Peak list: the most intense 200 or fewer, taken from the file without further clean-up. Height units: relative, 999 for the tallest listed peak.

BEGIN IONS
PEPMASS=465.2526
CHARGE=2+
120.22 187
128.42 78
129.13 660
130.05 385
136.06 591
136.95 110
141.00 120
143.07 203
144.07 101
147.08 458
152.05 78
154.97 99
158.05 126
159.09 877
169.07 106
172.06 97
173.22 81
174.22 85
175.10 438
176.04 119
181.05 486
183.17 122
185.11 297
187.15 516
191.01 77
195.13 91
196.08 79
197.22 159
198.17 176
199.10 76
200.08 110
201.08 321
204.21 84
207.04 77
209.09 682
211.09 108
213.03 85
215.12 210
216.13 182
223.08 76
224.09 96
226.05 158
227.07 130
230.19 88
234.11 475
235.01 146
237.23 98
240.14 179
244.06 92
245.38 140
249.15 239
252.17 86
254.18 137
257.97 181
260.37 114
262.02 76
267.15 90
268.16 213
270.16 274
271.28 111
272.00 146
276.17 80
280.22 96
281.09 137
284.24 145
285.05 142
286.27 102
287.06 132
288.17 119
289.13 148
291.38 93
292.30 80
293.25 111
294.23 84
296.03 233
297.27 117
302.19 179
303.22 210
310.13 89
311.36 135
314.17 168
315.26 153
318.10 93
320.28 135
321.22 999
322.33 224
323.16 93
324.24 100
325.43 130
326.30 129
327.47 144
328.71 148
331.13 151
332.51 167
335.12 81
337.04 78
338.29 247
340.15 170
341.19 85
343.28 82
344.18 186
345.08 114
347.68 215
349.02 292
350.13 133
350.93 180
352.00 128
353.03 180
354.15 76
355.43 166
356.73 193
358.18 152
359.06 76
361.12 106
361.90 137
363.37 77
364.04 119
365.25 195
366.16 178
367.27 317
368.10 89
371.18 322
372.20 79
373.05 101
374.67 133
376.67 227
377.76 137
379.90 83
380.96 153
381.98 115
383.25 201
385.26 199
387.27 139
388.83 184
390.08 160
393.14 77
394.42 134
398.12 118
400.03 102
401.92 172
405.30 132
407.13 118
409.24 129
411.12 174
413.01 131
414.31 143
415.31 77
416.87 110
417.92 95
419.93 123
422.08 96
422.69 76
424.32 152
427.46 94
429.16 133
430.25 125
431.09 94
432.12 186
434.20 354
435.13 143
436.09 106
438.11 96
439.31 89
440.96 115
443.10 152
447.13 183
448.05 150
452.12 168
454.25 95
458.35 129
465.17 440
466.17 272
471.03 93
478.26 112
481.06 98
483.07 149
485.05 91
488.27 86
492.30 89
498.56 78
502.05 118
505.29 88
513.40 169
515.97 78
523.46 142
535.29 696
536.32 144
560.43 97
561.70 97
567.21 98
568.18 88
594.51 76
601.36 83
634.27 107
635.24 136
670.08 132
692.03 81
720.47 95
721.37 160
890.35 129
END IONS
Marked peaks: 129.13 [y1-18], 147.08 [y1], 181.05 [a2], 191.01 [b2-18], 209.09 [b2], 234.11 [y2], 296.03 [b3], 321.22 [y3], 434.20 [y4], 435.13 [y4+i], 535.29 [y5], 536.32 [y5+i], 634.27 [y6], 721.37 [y7]
Sequences that fit:
- [Ammonia-loss]-QPSVTISSK (prob. 0.99)
Formula: C40H68N10O15
Theoretical neutral mass: 928.4866 Da
Precursor error: +4.4 ppm
Share of listed intensity explained: 17%
From protein: Neurofilament medium polypeptide (Nefm, P12839)
Location: 427-435
Taxon: Rattus norvegicus

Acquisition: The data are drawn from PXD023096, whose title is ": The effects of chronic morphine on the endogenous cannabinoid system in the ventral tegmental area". Taxon: Rattus norvegicus. Sample details: strain: Sprague Dawley; material: ventral tegmental area tissue; extract: RIPA lysate, SDS-PAGE in-gel trypsin digest. Measured on Orbitrap Fusion Lumos. Expect fragment mass errors of up to 0.5 m/z.